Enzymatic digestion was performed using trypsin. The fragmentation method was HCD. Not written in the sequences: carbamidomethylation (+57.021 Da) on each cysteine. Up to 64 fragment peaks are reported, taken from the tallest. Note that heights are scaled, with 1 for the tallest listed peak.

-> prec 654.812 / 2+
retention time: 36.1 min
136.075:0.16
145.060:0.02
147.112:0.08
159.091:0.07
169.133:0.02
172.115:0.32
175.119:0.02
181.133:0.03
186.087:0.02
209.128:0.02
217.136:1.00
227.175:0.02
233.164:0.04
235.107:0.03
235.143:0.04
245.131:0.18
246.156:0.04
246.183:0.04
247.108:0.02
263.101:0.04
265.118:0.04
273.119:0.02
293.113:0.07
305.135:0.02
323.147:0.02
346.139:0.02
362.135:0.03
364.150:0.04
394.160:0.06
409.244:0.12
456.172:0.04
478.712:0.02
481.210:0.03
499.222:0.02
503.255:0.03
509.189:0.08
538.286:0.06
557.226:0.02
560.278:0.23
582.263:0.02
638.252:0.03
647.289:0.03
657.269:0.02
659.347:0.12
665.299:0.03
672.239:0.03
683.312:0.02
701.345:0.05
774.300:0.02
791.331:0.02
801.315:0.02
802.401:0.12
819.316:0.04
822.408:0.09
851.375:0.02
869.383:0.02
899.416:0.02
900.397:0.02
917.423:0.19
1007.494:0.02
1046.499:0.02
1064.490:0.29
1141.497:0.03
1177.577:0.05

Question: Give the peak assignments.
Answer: y1 at 147.112, y2 at 246.183, y3 at 409.244, y4 at 538.286, y5 at 701.345, y6 at 802.401, y7 at 917.423, y8 at 1064.490, y9 at 1177.577, b2 at 245.131, y7-H2O at 899.416, a2 at 217.136, internal FD-CO at 235.107, internal TY-H2O at 247.108, internal FD at 263.101, internal TY at 265.118, internal YE at 293.113, internal FDT-H2O at 346.139, internal FDT at 364.150, internal TYE at 394.160, internal YEY at 456.172, internal DTYE at 509.189, internal TYEY at 557.226, Y immonium at 136.075

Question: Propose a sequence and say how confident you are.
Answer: MLFDTYEYVK - very strong, 99%
Probable co-eluting peptide: NAHSATTWSGQYVGGAEAR (3+), giving y1 at 175.119, b2 at 186.087, y2 at 246.156, b3 at 323.147, y5 at 503.255, y6 at 560.278, b6 at 582.263, y7 at 659.347, b7 at 683.312, y8 at 822.408, b8 at 869.383, y10 at 1007.494, b11 at 1141.497